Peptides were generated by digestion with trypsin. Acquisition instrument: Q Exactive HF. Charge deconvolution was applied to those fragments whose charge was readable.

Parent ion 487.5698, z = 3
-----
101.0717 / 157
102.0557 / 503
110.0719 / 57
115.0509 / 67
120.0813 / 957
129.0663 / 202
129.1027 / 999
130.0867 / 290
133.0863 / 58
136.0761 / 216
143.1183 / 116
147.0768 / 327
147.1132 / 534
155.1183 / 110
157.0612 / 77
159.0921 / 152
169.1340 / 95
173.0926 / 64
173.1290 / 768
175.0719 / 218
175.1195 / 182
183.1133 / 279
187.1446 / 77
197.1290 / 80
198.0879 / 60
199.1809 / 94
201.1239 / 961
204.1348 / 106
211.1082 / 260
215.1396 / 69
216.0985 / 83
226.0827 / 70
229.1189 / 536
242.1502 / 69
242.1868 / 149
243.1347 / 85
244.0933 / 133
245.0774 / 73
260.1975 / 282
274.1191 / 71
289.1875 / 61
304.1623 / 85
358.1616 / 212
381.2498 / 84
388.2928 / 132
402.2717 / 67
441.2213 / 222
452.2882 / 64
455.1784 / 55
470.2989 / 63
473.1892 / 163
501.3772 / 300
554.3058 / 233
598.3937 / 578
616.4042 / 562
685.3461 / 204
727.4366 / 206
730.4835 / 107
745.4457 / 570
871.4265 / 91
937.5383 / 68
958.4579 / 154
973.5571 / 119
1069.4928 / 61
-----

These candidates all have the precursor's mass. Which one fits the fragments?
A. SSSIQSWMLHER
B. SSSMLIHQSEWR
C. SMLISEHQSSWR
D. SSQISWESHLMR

Option A. Compare the matched b and y ions: 8 for A, 2 for B, 1 for C and 3 for D.

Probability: 99%
Ion assignments: [(101.07, "Imm-Q"), (102.06, "Imm-E"), (110.07, "Imm-H"), (147.08, "a(2)"), (157.06, "b(2)-H2O"), (159.09, "Imm-W"), (175.07, "b(2)"), (175.12, "y(1)"), (244.09, "b(3)-H2O"), (304.16, "y(2)"), (441.22, "y(3)"), (554.31, "y(4)"), (685.35, "y(5)"), (871.43, "y(6)"), (958.46, "y(7)"), (1069.49, "y(8)-NH3")]